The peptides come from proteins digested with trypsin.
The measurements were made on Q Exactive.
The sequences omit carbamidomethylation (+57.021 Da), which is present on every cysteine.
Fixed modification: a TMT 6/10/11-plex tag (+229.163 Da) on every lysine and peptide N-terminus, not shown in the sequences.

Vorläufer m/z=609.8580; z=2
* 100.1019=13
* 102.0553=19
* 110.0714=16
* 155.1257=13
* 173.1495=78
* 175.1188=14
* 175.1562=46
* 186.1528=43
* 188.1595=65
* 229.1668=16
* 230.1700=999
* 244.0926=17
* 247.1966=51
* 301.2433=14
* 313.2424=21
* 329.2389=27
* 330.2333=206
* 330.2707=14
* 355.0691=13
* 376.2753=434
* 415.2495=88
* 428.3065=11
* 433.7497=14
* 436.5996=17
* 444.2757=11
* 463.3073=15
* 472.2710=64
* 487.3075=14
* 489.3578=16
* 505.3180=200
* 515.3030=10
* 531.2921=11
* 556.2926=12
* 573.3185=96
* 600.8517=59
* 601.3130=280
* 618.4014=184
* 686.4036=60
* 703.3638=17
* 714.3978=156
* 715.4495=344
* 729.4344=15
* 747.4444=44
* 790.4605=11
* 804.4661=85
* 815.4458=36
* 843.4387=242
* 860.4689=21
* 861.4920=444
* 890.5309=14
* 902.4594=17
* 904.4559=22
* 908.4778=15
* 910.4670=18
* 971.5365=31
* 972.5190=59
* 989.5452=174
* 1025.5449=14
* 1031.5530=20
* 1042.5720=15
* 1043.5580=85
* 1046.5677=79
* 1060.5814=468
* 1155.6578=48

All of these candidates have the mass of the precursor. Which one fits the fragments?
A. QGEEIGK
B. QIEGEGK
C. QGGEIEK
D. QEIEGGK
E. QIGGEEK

C, peptide QGGEIEK. b and y ions that find a matching peak: 5 for A, 3 for B, 11 for C, 3 for D and 5 for E.

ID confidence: confident
Peak labels:
102.06: E immonium
230.17: cleaved tag
244.09: internal GGE
330.23: a1
376.28: y1
415.25: b2
444.28: a3
472.27: b3
487.31: y2-H2O
505.32: y2
573.32: a4
600.85: precursor-H2O++
601.31: b4
618.40: y3
686.40: a5
714.40: b5
729.43: y4-H2O
747.44: y4
804.47: y5
815.45: a6
843.44: b6
861.49: y6